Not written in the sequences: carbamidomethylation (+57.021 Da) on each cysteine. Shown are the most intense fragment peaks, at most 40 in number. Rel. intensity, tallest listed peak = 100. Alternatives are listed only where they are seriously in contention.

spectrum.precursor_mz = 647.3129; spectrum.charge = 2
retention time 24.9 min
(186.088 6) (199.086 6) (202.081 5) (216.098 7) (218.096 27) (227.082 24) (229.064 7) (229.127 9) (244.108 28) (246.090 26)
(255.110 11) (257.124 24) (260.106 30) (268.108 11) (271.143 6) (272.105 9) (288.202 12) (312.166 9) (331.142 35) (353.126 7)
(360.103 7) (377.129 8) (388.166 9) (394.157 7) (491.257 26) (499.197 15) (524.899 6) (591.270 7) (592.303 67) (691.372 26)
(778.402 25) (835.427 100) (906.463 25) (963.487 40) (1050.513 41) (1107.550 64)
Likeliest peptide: WGSGAGSVTSSAAR
Conf.: confident, 99%
Modified residues: none; Calculated mass: 1292.6109 Da; Precursor mass error: +0.2 ppm; Backbone bonds with an ion: 9 of 13; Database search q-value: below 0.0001; From protein: Uncharacterized protein (LMXM_29_2390, E9B112); Precursor neutral mass: 1292.611 Da; Order not shown by the fragments: S10-R14
Ions assigned:
int GAG 186.088
int GSG 202.081
int SGA 216.098
y2-NH3 229.127
b2 244.108
b3 331.142
b4 388.166
y5 491.257
y6 592.303
y7 691.372
y8 778.402
y9 835.427
y10 906.463
y11 963.487
y12 1050.513
y13 1107.550

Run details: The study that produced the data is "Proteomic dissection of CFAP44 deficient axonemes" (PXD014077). This sample is of Leishmania mexicana MHOM/GT/2001/U1103 origin. Proteins were proteolysed with trypsin. Spectra from Q Exactive, fragmentation method HCD.